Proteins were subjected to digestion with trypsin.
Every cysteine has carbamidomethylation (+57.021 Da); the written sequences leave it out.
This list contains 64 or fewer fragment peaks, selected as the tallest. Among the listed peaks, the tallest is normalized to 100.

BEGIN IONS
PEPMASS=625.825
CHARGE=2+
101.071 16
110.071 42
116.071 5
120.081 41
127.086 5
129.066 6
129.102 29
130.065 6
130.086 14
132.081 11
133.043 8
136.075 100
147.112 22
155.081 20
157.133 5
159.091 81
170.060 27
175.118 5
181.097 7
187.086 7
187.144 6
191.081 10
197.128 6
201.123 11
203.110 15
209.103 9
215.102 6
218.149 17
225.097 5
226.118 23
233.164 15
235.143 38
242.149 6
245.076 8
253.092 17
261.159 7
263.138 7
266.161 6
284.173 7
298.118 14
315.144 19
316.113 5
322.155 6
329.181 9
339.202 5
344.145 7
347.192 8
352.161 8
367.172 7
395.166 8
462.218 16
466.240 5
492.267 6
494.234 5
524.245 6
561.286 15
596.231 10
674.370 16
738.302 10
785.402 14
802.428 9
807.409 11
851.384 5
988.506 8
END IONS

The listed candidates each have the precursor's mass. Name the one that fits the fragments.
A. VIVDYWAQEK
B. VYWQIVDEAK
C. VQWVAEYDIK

The peptide is VYWQIVDEAK (B).

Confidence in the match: 0.99
Annotated peaks: 101.07 = Imm-Q; 129.10 = y_1-H2O; 130.09 = y_1-NH3; 136.08 = Imm-Y; 147.11 = y_1; 159.09 = Imm-W; 201.12 = y_2-NH3; 215.10 = int. VD; 218.15 = y_2; 235.14 = a_2; 242.15 = int. QI; 245.08 = int. DE; 263.14 = b_2; 315.14 = int. WQ; 316.11 = int. DEA; 329.18 = y_3-H2O; 344.15 = int. VDE; 347.19 = y_3; 462.22 = y_4; 561.29 = y_5; 674.37 = y_6; 785.40 = y_7-NH3; 802.43 = y_7; 988.51 = y_8